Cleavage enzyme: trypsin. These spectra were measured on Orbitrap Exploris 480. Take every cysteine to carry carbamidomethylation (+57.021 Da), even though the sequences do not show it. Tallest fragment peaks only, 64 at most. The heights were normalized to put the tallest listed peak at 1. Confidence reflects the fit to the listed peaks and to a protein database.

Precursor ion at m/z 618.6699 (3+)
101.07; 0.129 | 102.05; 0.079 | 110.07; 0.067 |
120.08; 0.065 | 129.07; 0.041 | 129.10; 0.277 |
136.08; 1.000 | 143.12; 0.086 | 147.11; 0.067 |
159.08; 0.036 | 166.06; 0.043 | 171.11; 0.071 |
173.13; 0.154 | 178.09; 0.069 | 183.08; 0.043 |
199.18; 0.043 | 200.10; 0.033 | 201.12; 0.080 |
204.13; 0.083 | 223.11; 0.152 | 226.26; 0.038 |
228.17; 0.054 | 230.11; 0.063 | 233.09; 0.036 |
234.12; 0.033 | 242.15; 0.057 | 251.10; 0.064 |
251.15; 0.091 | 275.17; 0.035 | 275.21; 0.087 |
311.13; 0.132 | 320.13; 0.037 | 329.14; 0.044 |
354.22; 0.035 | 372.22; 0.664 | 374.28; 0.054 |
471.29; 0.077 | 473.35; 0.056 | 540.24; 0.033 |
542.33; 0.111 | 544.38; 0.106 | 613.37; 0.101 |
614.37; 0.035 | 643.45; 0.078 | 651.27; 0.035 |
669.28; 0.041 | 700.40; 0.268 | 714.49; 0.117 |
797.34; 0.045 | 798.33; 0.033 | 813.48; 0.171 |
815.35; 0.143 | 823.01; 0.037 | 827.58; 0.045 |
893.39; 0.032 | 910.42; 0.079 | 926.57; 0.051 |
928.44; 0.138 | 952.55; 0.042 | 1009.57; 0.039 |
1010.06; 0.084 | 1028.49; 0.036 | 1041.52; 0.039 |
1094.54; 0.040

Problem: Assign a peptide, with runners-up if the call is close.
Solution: {"EAQAGTEQLLLSAAVPAGK": "firm, 99%"}

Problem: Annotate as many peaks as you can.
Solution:
| m/z | ion |
|---|---|
| 372.22 | y(4) |
| 129.10 | y(1)-H2O |
| 700.40 | y(8) |
| 813.48 | y(9) |
| 815.35 | b(8) |
| 928.44 | b(9) |
| 311.13 | b(3)-H2O |
| 101.07 | immonium Q |
| 542.33 | y(6) |
| 613.37 | y(7) |
| 204.13 | y(2) |
| 102.05 | a(1) |
| 910.42 | b(9)-H2O |
| 471.29 | y(5) |
| 147.11 | y(1) |
| 230.11 | int(AGT) |
| 242.15 | int(AAV) |
| 926.57 | y(10) |
| 797.34 | b(8)-H2O |
| 329.14 | b(3) |
| 183.08 | b(2)-H2O |
| 669.28 | b(7)-H2O |
| 1041.52 | b(10) |
| 275.17 | y(3) |
| 540.24 | b(6)-H2O |
| 798.33 | b(8)-NH3 |

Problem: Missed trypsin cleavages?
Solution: No, none.